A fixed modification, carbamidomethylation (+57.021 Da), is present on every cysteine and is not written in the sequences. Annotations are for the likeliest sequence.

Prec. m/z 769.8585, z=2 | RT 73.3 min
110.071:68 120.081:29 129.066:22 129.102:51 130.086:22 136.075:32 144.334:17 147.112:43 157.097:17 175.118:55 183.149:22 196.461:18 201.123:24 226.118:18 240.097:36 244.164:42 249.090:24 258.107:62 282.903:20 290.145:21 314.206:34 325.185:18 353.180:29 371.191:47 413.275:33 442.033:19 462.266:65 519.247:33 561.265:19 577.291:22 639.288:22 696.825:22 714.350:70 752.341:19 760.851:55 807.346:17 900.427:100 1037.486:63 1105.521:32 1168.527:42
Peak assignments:
- y1 +R, 175.118
- y4 +SLS, 462.266
- y5 +D, 577.291
- y6 +H, 714.350
- y7 +W, 900.427
- y8 +H, 1037.486
- y8(2+), 519.247
- y9 +M, 1168.527
- b2 +EQ, 258.107
- b3 +I, 371.191
- b5 +MH, 639.288
- y11-NH3(2+), 696.825
- b2-H2O, 240.097
- b3-H2O, 353.180
- precursor-H2O(2+), 760.851
- SL internal, 201.123
- Imm-H, 110.071
Matches:
- EQIMHWHDSLSR (almost certain, 99%)
Chemical formula: C66H99N21O20S | Error: -4.6 ppm | Matched intensity: 58% | Bonds covered: 8 of 11 | Residues the ladder does not order: E1-Q2, S9-S11

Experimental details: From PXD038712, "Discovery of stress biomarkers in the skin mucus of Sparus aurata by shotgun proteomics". Sample origin: Sparus aurata. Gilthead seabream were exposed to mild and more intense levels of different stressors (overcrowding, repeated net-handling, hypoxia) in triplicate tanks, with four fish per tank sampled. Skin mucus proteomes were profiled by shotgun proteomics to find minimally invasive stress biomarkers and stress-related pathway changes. Sample conditions: material: skin mucus; treatment: hypoxia. Protease for the digest: trypsin. The data come from Q Exactive.